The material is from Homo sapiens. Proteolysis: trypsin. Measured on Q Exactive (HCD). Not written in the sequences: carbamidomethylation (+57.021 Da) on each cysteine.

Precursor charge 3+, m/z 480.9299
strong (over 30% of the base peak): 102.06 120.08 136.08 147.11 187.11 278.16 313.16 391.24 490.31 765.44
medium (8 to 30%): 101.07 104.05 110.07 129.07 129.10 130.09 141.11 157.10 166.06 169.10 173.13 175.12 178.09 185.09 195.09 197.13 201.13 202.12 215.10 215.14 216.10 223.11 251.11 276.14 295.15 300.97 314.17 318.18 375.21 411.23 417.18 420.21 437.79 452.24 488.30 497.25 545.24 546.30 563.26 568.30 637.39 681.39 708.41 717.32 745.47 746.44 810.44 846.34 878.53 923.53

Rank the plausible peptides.
YSPSQIGAFVLMK (99%)

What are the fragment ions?
147.11 [y1] | 278.16 [y2] | 391.24 [y3] | 490.31 [y4] | 637.39 [y5] | 708.41 [y6] | 765.44 [y7] | 878.53 [y8] | 251.11 [b2] | 563.26 [b5] | 129.10 [y1-H2O] | 130.09 [y1-NH3] | 417.18 [b4-H2O] | 545.24 [b5-H2O] | 223.11 [a2] | 129.07 [int. GA] | 157.10 [int. SP-CO] | 185.09 [int. SP] | 216.10 [int. SQ] | 276.14 [int. GAF] | 318.18 [int. AFV] | 375.21 [int. GAFV] | 101.07 [immonium Q] | 104.05 [immonium M] | 120.08 [immonium F] | 136.08 [immonium Y]